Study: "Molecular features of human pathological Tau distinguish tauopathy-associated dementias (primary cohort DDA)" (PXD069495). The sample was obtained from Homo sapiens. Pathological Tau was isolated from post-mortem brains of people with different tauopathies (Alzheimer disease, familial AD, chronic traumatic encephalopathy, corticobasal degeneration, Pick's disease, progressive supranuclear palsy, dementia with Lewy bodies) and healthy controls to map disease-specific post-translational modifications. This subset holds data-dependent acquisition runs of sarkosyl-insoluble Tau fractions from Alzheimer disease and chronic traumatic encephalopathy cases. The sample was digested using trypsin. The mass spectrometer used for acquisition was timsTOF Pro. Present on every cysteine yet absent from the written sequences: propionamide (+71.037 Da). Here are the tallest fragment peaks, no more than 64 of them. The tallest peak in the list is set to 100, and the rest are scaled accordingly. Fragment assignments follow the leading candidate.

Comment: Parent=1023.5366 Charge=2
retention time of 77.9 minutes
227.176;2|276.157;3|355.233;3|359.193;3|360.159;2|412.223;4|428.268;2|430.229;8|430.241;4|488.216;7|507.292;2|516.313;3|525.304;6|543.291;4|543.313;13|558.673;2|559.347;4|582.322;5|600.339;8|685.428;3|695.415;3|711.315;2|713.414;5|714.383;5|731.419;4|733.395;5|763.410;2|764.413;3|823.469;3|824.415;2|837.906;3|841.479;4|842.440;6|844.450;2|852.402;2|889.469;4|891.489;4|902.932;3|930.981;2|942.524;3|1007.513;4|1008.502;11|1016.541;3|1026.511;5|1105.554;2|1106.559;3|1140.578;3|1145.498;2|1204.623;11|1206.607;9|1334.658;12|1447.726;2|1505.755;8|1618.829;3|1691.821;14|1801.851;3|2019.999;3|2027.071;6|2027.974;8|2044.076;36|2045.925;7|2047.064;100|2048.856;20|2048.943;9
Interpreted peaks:
ion	m/z
y6	763.410
y8	1008.502
y10	1204.623
y14	1691.821
b2	227.176
b3	355.233
b6	714.383
b7	842.440
y14-NH3++	837.906
Best match: LLQPDFQPVCASQLYPR, strong, 90%
Mods: only the fixed ones
Chemical formula: C93H144N24O26S
Monoisotopic mass: 2045.0404 Da
Precursor mass error: +8.9 ppm
Share of listed intensity explained: 13%
Cleavages seen: 6 of 16
Species: Homo sapiens
Neutral mass: 2045.059 Da
Order not shown by the fragments: P4-F6, P8-V9, C10-A11, S12-R17
Further peaks fit a co-eluting peptide: LGSTAIGIQTSEGVCLAVEK/2 at m/z 1024.05, with y2 276.157, b4 359.193, b5 430.229, b6 543.313, y5 559.347, b7 600.339, b8 713.414, y6 733.395, b9 841.479, b10 942.524, y10 1105.554, y11 1206.607, y12 1334.658